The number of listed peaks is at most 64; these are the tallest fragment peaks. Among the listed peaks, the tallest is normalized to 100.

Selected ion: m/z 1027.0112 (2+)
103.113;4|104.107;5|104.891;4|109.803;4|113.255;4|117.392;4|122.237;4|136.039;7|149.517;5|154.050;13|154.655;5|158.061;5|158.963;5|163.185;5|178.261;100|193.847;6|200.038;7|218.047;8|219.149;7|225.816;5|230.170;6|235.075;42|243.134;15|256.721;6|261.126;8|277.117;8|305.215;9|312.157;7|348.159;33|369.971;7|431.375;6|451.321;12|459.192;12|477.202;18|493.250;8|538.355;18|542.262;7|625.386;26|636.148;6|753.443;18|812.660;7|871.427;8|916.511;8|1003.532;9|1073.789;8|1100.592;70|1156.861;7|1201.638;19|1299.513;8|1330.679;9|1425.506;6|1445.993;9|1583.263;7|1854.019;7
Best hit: SM(+15.99)LEFVETPSYQSSK(+304.21) [0.99]
Modified residues: oxidation on M2 and a TMTpro tag on K15 | Formula: C84[13C]7H142N18[15N]2O31S | Calculated mass: 2052.0046 Da | Error: +1.6 ppm | Backbone bonds with an ion: 12 of 14 | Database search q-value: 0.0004 | Taxon: Mus musculus | Observed mass: 2052.008 Da
Labelled peaks: 1100.592 = y7 | 235.075 = b2 | 348.159 = b3 | 625.386 = y3 | 1201.638 = y8 | 753.443 = y4 | 477.202 = b4 | 538.355 = y2 | 243.134 = int LE | 459.192 = b4-H2O | 451.321 = y1 | 1330.679 = y9 | 305.215 = cleaved tag | 1003.532 = y6 | 277.117 = int EF | 261.126 = int M(+15.99)L | 916.511 = y5

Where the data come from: Species sampled: Mus musculus. Sample conditions: material: heart. The protease used was trypsin. Fragment spectra were generated by HCD and measured on Orbitrap Fusion Lumos.